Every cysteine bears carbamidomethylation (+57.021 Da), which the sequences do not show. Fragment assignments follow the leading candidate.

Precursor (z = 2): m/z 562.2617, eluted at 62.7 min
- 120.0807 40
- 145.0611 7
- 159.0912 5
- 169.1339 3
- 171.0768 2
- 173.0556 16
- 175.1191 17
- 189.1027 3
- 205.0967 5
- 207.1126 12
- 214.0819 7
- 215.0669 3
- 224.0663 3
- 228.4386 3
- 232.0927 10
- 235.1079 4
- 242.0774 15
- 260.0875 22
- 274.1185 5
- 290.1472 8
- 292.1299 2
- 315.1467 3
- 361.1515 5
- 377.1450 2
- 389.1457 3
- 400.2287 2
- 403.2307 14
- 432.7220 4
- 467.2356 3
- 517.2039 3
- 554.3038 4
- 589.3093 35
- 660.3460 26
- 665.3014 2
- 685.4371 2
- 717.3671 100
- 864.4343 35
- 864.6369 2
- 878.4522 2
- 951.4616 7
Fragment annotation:
175.12 y1 +R
290.15 y2 +D
403.23 y3 +L
589.31 y4 +W
660.35 y5 +A
717.37 y6 +G
864.43 y7 +F
432.72 y7^2
951.46 y8 +S
173.06 b2 +DG
260.09 b3 +S
467.24 y8-H2O^2
242.08 b3-H2O
389.15 b4-H2O
517.20 b6-H2O
145.06 a2
232.09 a3
205.10 int. FG
207.11 int. SF-CO
235.11 int. SF
274.12 int. GSF-H2O
292.13 int. GSF
315.15 int. GAW
120.08 immonium F
159.09 immonium W
Sequence: DGSFGAWLDR
Reliability: confident, 99%
Calculated monoisotopic mass: 1122.5094 Da
Error: -0.5 ppm
Intensity explained: 90%

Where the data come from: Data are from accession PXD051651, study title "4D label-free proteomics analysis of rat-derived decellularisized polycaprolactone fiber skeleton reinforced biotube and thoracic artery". Sample source (organism): Rattus norvegicus. Sample details: material: decellularized polycaprolactone fiber reinforced biotube. Proteins were cut into peptides with trypsin. Acquisition details: instrument Orbitrap Fusion, fragmentation HCD.